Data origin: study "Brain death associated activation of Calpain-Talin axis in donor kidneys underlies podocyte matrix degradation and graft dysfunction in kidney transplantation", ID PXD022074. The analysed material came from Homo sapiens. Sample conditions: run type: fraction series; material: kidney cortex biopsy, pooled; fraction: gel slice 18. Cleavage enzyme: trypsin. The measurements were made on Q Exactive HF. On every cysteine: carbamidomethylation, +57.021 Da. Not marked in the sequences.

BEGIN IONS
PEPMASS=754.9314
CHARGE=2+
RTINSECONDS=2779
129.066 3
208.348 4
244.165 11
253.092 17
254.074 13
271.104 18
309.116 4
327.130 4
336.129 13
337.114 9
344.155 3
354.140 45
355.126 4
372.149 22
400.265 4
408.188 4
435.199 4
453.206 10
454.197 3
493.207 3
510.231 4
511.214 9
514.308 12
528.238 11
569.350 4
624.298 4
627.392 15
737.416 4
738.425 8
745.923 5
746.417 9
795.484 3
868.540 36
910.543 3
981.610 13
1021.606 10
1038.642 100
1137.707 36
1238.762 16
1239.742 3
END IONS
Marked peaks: 244.165 (y2 +PK) | 400.265 (y3 +R) | 514.308 (y4 +N) | 627.392 (y5 +L) | 868.540 (y7 +IQ) | 981.610 (y8 +L) | 1038.642 (y9 +G) | 1137.707 (y10 +V) | 569.350 (y10²⁺) | 1238.762 (y11 +T) | 271.104 (b2 +(+42.01)-NN) | 372.149 (b3 +T) | 528.238 (b5 +VG) | 738.425 (y6-NH3) | 1021.606 (y9-NH3) | 253.092 (b2-H2O) | 254.074 (b2-NH3) | 354.140 (b3-H2O) | 355.126 (b3-NH3) | 453.206 (b4-H2O) | 454.197 (b4-NH3) | 510.231 (b5-H2O) | 511.214 (b5-NH3) | 624.298 (b6-NH3) | 129.066 (a1) | 344.155 (a3) | 745.923 (precursor-H2O²⁺) | 746.417 (precursor-NH3²⁺)
Best candidate: (+42.01)-NNTVGLIQLNRPK
Probability: 35%